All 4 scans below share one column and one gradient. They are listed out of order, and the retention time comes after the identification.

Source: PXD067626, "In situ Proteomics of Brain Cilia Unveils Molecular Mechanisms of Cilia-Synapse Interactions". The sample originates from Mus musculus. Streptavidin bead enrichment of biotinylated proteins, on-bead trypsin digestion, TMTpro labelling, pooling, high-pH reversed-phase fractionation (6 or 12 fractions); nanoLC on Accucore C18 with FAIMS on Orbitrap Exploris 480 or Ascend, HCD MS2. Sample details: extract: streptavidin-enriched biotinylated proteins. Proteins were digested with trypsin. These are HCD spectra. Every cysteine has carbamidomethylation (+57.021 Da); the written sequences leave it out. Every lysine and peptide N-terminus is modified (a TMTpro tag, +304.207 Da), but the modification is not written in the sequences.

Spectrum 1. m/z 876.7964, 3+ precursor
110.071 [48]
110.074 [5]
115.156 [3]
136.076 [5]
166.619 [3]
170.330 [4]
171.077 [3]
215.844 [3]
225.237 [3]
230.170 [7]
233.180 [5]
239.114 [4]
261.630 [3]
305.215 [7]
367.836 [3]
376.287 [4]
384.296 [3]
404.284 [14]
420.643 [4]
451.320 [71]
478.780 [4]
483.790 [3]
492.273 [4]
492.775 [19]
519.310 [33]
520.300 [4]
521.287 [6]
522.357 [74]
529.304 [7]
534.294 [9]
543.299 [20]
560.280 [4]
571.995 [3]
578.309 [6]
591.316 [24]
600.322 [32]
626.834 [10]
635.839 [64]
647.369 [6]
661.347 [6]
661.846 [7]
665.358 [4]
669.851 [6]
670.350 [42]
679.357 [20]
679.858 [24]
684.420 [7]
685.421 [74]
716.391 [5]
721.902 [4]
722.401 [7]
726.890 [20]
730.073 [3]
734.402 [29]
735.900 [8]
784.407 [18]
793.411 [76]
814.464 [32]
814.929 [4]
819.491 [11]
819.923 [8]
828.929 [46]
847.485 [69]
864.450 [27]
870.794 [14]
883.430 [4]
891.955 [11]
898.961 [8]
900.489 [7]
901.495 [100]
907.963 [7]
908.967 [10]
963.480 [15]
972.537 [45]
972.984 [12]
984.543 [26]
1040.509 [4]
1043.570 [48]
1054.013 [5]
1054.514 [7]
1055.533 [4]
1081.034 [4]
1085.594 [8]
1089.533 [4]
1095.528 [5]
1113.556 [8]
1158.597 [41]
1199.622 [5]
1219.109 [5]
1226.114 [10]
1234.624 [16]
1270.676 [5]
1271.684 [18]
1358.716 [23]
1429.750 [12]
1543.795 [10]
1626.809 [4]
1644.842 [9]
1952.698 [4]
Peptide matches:
* VDQSLHTNASLDAASEYAK	0.99
Assigned peaks:
| m/z | ion |
|---|---|
| 901.50 | y5+ |
| 793.41 | b12++ |
| 522.36 | y2+ |
| 685.42 | y3+ |
| 451.32 | y1+ |
| 847.49 | b5+ |
| 635.84 | b9++ |
| 110.07 | immonium H |
| 1043.57 | y7+ |
| 828.93 | b13++ |
| 972.54 | y6+ |
| 670.35 | b10-H2O++ |
| 1158.60 | y8+ |
| 519.31 | b2+ |
| 814.46 | y4+ |
| 600.32 | b8++ |
| 734.40 | b4+ |
| 864.45 | b14++ |
| 984.54 | b6+ |
| 679.86 | y10++ |
| 591.32 | b8-H2O++ |
| 1358.72 | y10+ |
| 726.89 | b11-H2O++ |
| 679.36 | b10++ |
| 543.30 | b7++ |
| 492.78 | b6++ |
| 784.41 | b12-H2O++ |
| 1271.68 | y9+ |
| 963.48 | b16-H2O++ |
| 870.79 | p-H2O+++ |
| 404.28 | b1+ |
| 1429.75 | y11+ |
| 819.49 | a5+ |
| 1543.80 | y12+ |
| 626.83 | b9-H2O++ |
| 1644.84 | y13+ |
| 534.29 | b7-H2O++ |
| 898.96 | b15-H2O++ |
| 735.90 | b11++ |
| 1085.59 | b7+ |
| 819.92 | b13-H2O++ |
| 907.96 | b15++ |
| 305.22 | whole tag |
| 1054.51 | b17++ 13C |
| 647.37 | b3+ |
| 661.35 | y16+++ |
| 136.08 | immonium Y |
| 716.39 | b4-H2O+ |
| 1270.68 | b9+ |
| 1054.01 | b17++ |
| 376.29 | a1+ |
| 1055.53 | y17++ |
| 1089.53 | b18++ |
| 239.11 | HT internal |
RT: 51.7 min

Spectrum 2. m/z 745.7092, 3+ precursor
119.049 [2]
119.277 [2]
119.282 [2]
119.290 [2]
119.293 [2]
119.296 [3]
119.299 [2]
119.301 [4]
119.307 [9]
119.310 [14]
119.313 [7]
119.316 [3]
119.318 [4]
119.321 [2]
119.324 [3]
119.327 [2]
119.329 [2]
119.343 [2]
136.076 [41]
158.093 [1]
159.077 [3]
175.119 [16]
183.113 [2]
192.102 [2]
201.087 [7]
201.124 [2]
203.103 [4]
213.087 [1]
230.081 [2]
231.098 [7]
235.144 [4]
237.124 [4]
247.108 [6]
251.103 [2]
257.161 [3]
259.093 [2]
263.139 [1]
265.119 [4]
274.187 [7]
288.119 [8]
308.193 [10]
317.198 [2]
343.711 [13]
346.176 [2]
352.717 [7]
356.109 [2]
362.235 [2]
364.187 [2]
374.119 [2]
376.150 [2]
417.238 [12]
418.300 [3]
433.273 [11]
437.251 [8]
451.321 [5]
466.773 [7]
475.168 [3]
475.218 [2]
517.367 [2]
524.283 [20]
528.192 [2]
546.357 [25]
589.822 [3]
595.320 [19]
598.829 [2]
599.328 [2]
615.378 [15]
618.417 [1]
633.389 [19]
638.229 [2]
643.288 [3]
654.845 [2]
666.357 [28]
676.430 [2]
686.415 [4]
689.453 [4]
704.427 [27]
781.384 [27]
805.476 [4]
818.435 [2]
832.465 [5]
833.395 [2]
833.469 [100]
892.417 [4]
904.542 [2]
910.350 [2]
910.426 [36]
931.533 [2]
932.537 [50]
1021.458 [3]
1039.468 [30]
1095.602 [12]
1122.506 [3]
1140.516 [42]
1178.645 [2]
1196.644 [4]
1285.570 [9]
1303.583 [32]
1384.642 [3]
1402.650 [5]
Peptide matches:
* GAISAEVYTEEDAASYVR	0.99
Assigned peaks:
| m/z | ion |
|---|---|
| 833.47 | b6+ |
| 932.54 | b7+ |
| 1140.52 | y10+ |
| 136.08 | immonium Y |
| 910.43 | y8+ |
| 1303.58 | y11+ |
| 1039.47 | y9+ |
| 666.36 | y6+ |
| 781.38 | y7+ |
| 704.43 | b5+ |
| 546.36 | b3+ |
| 524.28 | y4+ |
| 633.39 | b4+ |
| 595.32 | y5+ |
| 175.12 | y1+ |
| 615.38 | b4-H2O+ |
| 1095.60 | b8+ |
| 433.27 | b2+ |
| 1285.57 | y11-H2O+ |
| 437.25 | y3+ |
| 288.12 | SAE internal |
| 274.19 | y2+ |
| 201.09 | AE internal |
| 231.10 | TE internal |
| 247.11 | YT-H2O internal |
| 1402.65 | y12+ |
| 235.14 | VY-CO internal |
| 265.12 | YT internal |
| 686.42 | b5-H2O+ |
| 892.42 | y8-H2O+ |
| 237.12 | YT-CO internal |
| 805.48 | a6+ |
| 1196.64 | b9+ |
| 203.10 | TE-CO internal |
| 1021.46 | y9-H2O+ |
| 1122.51 | y10-H2O+ |
| 159.08 | SA internal |
| 475.17 | TEED internal |
| 257.16 | y2-NH3+ |
| 1384.64 | y12-H2O+ |
| 643.29 | y11-H2O++ |
| 251.10 | SY internal |
| 346.18 | VYT-H2O internal |
| 259.09 | EE internal |
| 904.54 | a7+ |
| 364.19 | VYT internal |
| 1178.65 | b9-H2O+ |
| 356.11 | EED-H2O internal |
| 183.11 | IS-H2O internal |
| 362.24 | b1+ |
| 201.12 | IS internal |
| 676.43 | a5+ |
| 374.12 | EED internal |
| 263.14 | VY internal |
| 213.09 | TE-H2O internal |
| 158.09 | y1-NH3+ |
RT: 57.4 min

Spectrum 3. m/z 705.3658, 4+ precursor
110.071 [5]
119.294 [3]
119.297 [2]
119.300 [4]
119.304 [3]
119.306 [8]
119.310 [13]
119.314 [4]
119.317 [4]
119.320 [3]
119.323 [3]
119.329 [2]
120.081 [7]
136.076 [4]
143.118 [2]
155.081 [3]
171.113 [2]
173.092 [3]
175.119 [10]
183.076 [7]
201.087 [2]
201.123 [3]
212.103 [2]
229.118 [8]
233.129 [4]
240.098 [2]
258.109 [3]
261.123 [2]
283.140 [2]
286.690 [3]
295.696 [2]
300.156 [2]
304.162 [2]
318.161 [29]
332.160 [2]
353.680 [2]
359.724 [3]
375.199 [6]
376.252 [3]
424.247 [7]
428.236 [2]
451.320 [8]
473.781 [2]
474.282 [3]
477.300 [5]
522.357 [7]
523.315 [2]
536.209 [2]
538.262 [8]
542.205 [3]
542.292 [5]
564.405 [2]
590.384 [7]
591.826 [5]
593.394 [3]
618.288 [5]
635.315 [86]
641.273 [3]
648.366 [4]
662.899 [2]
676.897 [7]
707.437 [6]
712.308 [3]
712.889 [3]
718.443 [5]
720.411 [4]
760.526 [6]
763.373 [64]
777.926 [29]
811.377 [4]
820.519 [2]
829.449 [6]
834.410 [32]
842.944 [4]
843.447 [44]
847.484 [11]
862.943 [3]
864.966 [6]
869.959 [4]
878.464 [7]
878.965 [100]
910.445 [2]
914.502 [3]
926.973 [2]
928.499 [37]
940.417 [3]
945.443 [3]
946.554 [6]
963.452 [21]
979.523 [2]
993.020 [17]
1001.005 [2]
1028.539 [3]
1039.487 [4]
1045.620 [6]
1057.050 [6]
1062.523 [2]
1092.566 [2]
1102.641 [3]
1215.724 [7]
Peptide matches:
* ATLQEVVGLHSDMAVEAGAPYAER	0.99
Assigned peaks:
| m/z | ion |
|---|---|
| 878.97 | b14++ |
| 635.32 | y5+ |
| 763.37 | y7+ |
| 843.45 | b13++ |
| 928.50 | b15++ |
| 834.41 | y8+ |
| 318.16 | y5++ |
| 777.93 | b12++ |
| 963.45 | y9+ |
| 993.02 | b16++ |
| 847.48 | b5+ |
| 175.12 | y1+ |
| 229.12 | EV internal |
| 538.26 | y4+ |
| 183.08 | EA-H2O internal |
| 590.38 | b3+ |
| 676.90 | b10++ |
| 1215.72 | b9+ |
| 946.55 | b6+ |
| 1057.05 | b18++ |
| 375.20 | y3+ |
| 1045.62 | b7+ |
| 477.30 | b2+ |
| 718.44 | b4+ |
| 110.07 | immonium H |
| 618.29 | y5-NH3+ |
| 720.41 | b11++ |
| 869.96 | b14-H2O++ |
| 136.08 | immonium Y |
| 1102.64 | b8+ |
| 201.12 | EV-CO internal |
| 258.11 | QE internal |
| 945.44 | y9-H2O+ |
| 1028.54 | b17++ |
| 173.09 | EA-CO internal |
| 376.25 | b1+ |
| 201.09 | EA internal |
| 353.68 | y6++ |
| 261.12 | y4-NH3++ |
| 1062.52 | y10+ |
| 240.10 | QE-H2O internal |
| 1092.57 | b19++ |
| 300.16 | AVE internal |
| 143.12 | GL-CO internal |
| 304.16 | y2+ |
| 171.11 | GL internal |
| 332.16 | APY internal |
RT: 66.6 min

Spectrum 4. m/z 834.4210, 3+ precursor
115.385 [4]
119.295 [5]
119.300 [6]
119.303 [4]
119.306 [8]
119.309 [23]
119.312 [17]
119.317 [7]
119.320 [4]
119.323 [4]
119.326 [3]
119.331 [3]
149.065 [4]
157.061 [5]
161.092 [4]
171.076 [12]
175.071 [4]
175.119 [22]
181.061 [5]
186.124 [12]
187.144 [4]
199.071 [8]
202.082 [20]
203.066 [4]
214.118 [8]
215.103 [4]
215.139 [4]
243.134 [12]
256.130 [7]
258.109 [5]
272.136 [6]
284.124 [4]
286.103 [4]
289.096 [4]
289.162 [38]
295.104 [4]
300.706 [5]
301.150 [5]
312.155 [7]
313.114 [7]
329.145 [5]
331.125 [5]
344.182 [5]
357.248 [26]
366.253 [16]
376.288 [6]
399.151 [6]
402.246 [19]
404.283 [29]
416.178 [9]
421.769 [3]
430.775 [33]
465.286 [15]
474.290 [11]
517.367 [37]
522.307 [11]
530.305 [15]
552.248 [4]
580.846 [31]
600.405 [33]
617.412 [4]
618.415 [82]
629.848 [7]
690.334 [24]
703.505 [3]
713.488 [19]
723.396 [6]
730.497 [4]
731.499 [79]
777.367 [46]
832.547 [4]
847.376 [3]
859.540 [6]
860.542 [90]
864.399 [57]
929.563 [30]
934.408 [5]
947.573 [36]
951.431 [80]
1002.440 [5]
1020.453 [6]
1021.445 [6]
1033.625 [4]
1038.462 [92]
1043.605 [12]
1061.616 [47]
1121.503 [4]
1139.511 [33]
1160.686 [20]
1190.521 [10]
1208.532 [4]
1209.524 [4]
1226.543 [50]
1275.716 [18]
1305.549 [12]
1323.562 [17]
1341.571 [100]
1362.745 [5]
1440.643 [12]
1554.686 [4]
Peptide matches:
* VLTLESNVDSTSSSSCQINR	0.99
Assigned peaks:
| m/z | ion |
|---|---|
| 1341.57 | y12+ |
| 1038.46 | y9+ |
| 860.54 | b5+ |
| 618.42 | b3+ |
| 951.43 | y8+ |
| 731.50 | b4+ |
| 864.40 | y7+ |
| 1226.54 | y11+ |
| 1061.62 | b7+ |
| 777.37 | y6+ |
| 289.16 | y2+ |
| 517.37 | b2+ |
| 947.57 | b6+ |
| 1139.51 | y10+ |
| 600.41 | b3-H2O+ |
| 929.56 | b6-H2O+ |
| 404.28 | b1+ |
| 690.33 | y5+ |
| 175.12 | y1+ |
| 202.08 | SN internal |
| 1160.69 | b8+ |
| 402.25 | y3+ |
| 713.49 | b4-H2O+ |
| 1275.72 | b9+ |
| 1323.56 | y12-H2O+ |
| 530.31 | y4+ |
| 243.13 | LE internal |
| 1043.61 | b7-H2O+ |
| 186.12 | NV-CO internal |
| 1440.64 | y13+ |
| 416.18 | SNVD internal |
| 214.12 | NV internal |
| 313.11 | ESN-H2O internal |
| 272.14 | y2-NH3+ |
| 1021.45 | y9-NH3+ |
| 376.29 | a1+ |
| 1020.45 | y9-H2O+ |
| 331.13 | ESN internal |
| 344.18 | TLE internal |
| 301.15 | SNV internal |
| 329.15 | NVD internal |
| 1362.75 | b10+ |
| 934.41 | y8-NH3+ |
| 157.06 | SS-H2O internal |
| 1209.52 | y11-NH3+ |
| 1208.53 | y11-H2O+ |
| 215.10 | VD internal |
| 1121.50 | y10-H2O+ |
| 175.07 | SS internal |
| 1033.63 | a7+ |
| 832.55 | a5+ |
| 215.14 | LT internal |
| 289.10 | CQ internal |
| 1554.69 | y14+ |
| 203.07 | DS internal |
| 187.14 | LT-CO internal |
| 703.51 | a4+ |
| 847.38 | y7-NH3+ |
RT: 53.3 min